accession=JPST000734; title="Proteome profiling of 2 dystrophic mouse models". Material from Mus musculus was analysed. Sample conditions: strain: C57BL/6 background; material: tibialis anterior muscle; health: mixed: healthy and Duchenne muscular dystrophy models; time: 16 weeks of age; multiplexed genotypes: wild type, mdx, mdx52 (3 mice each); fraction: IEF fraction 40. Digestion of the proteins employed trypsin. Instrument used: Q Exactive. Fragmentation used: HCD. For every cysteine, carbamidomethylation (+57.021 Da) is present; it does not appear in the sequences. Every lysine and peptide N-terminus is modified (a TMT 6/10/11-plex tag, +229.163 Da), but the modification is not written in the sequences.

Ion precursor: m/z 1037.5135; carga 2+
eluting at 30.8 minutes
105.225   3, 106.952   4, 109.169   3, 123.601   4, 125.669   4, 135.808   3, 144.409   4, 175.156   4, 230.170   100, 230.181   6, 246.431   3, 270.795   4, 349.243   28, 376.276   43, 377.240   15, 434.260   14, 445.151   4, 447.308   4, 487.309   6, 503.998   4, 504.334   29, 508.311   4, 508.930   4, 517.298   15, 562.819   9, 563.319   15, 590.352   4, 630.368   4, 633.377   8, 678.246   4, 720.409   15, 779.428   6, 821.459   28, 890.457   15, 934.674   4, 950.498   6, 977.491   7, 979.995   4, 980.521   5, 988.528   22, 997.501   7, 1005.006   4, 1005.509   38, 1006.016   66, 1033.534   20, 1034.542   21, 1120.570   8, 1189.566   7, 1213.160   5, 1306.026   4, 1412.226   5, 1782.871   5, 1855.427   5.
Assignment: FGM(ox)TSGQSPDTSEQK (99%)
Theoretical neutral mass: 2073.0090 Da
Error: +1.6 ppm
Intensity explained: 73%
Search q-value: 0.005
Species: Mus musculus
Ion assignments: 376.276 = y1 | 504.334 = y2 | 633.377 = y3 | 720.409 = y4 | 821.459 = y5 | 1033.534 = y7 | 1120.570 = y8 | 377.240 = b1 | 434.260 = b2 | 487.309 = y2-NH3 | 517.298 = b3-CH4SO | 890.457 = b7-CH4SO | 977.491 = b8-CH4SO | 1189.566 = b10-CH4SO | 349.243 = a1 | 1005.509 = prec-CH4SO++ | 230.170 = whole tag | 1006.016 = prec-CH4SO++ isotope | 1034.542 = y7 isotope